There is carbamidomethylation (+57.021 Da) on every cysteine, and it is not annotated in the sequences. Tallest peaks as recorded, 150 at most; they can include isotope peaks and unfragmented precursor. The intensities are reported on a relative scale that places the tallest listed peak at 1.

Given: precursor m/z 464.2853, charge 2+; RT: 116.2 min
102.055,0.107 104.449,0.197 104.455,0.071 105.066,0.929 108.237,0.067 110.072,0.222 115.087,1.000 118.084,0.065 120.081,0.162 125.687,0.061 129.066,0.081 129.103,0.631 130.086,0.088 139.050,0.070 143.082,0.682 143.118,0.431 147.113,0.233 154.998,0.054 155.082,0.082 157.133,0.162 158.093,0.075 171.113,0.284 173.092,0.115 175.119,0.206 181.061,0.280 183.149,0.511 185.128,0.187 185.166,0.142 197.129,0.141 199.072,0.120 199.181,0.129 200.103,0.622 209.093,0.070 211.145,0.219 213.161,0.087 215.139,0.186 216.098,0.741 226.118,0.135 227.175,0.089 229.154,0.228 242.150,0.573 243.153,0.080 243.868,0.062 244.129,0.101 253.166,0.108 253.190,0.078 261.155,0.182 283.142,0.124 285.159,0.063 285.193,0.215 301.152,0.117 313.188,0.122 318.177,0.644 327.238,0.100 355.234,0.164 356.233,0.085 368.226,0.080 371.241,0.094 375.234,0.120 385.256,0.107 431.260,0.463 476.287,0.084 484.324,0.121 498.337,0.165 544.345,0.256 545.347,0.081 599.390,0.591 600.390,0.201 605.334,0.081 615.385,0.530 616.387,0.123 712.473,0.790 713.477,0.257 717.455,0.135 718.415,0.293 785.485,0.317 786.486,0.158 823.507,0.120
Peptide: AAGLALLGNK
Confidence in the match: 99%
Molecular formula: C41H74N12O12
Calculated mass: 926.5549 Da
Precursor mass error: +1.2 ppm
Explained intensity: 41%
Protein match: Phenylacetate degradation enoyl-CoA hydratase PaaB (paaB, A0ABR4RB98)
Residues whose order the peaks leave open: none
Peak assignments:
147.113 y(1)
261.155 y(2)
318.177 y(3)
431.260 y(4)
544.345 y(5)
615.385 y(6)
785.485 y(8)
143.082 b(2)
200.103 b(3)
313.188 b(4)
129.103 y(1)-H2O
130.086 y(1)-NH3
244.129 y(2)-NH3
301.152 y(3)-NH3
115.087 a(2)
285.193 a(4)
242.150 internal-AGL
355.234 internal-GLAL
243.153 internal-AGL M+1
545.347 y(5) M+1
616.387 y(6) M+1
786.486 y(8) M+1

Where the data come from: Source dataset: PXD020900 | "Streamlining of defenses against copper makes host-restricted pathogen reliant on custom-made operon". The sample was obtained from Bordetella bronchiseptica. Sample details: material: cells; medium: Stainer-Scholte medium. Proteins were subjected to digestion with trypsin. The instrument in this experiment was Q Exactive.